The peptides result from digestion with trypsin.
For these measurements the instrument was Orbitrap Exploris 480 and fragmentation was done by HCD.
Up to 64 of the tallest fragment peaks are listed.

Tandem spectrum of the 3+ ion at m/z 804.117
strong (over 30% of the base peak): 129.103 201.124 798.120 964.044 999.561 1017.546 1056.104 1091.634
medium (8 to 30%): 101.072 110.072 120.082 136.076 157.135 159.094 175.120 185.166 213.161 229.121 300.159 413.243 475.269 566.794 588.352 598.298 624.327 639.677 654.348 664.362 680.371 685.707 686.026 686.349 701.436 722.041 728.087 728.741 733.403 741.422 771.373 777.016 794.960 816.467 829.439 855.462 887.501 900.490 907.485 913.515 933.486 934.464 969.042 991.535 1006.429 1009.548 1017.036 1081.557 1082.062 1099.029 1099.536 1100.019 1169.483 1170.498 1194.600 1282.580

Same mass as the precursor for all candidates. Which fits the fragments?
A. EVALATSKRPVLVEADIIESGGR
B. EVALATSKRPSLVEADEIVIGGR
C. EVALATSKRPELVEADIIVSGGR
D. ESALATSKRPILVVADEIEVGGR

Chosen: C (EVALATSKRPELVEADIIVSGGR).

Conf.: 0.99
Explained peaks: 175.120: y1 | 475.269: y5 | 588.352: y6 | 701.436: y7 | 816.467: y8 | 887.501: y9 | 913.515: y17^2 | 964.044: y18^2 | 999.561: y19^2 | 1056.104: y20^2 | 1091.634: y21^2 | 728.087: y21^3 | 229.121: b2 | 300.159: b3 | 413.243: b4 | 855.462: b16^2 | 654.348: b7-H2O | 201.124: a2 | 798.120: parent-H2O^3 | 185.166: internal LV-CO | 213.161: internal LV